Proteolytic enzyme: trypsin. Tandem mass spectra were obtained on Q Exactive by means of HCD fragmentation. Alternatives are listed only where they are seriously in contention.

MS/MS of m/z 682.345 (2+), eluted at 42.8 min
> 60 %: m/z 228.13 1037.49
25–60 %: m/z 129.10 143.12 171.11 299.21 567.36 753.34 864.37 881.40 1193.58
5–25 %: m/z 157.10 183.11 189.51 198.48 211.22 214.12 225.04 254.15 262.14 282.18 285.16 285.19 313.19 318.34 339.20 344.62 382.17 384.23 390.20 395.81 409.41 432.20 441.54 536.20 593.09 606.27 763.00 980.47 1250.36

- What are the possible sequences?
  {"AVGVGVQFSEQDK": "near certain"}

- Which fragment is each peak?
  1037.49 y9; 228.13 b3; 143.12 a2; 171.11 b2; 129.10 y1-H2O; 1193.58 y11; 753.34 y6; 881.40 y7; 864.37 y7-NH3; 606.27 y5; 285.16 GVQ internal; 980.47 y8; 390.20 y3; 313.19 VGVG internal; 214.12 GVG internal; 384.23 b5; 157.10 VG internal; 432.20 y7-H2O^2; 262.14 y2

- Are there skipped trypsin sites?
  None.